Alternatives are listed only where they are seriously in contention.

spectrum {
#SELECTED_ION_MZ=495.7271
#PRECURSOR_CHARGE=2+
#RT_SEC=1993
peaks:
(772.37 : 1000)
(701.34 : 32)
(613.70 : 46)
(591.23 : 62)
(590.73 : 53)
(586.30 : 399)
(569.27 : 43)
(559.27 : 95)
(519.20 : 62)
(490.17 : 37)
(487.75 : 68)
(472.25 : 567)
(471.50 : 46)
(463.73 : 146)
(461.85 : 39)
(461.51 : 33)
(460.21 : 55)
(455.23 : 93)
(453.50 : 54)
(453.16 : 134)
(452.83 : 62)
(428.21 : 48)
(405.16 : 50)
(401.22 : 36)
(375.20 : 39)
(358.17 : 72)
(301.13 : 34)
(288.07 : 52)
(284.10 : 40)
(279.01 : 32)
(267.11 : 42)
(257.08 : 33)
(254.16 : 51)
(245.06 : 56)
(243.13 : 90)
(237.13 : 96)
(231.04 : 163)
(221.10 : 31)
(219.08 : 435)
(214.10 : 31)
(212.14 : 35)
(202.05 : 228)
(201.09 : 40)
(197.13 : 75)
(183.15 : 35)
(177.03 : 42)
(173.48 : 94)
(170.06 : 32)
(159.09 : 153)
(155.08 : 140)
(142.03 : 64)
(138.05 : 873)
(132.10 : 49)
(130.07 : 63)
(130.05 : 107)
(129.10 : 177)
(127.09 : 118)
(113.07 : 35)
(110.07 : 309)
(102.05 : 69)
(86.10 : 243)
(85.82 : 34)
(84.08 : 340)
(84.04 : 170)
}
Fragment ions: y3 at 375.20 | y4 at 472.25 | y5 at 586.30 | y6 at 772.37 | y7(2+) at 460.21 | b2 at 219.08 | b3 at 405.16 | b4 at 519.20 | y2-18 at 201.09 | y3-17 at 358.17 | y4-17 at 455.23 | y5-17 at 569.27 | y7-64(2+) at 428.21 | b2-64 at 155.08 | prec-64(2+) at 463.73 | E-18 immonium at 84.04 | E immonium at 102.05 | W immonium at 159.09
Call: AM[Oxidation]WNPREA (0.99)
Modifications: oxidation on M2 | Calculated monoisotopic mass: 989.4389 Da | Precursor mass error: +0.8 ppm | Matched intensity: 44% | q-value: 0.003 | From protein: Cadherin-20 (CDH20, Q9HBT6) | Residues: 682-689 | Taxon: Homo sapiens | Neutral mass: 989.440 Da | Stretches of unproven order: R6-A8

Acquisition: The sample comes from Homo sapiens. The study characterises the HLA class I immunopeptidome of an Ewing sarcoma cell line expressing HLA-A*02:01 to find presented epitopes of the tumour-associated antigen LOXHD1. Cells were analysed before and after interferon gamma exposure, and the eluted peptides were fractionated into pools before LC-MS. The sample: run type: fraction series; strain: SK-N-MC expressing HLA-A*02:01; material: cells; health: Ewing sarcoma; treatment: interferon gamma; dose: 100 IU/mL; time: 24 h; extract: HLA class I peptides (bb7.2 immunoprecipitation); fraction: 6. Sample preparation did not include digestion with a protease. The spectra come from Orbitrap Fusion, and fragmentation was by HCD.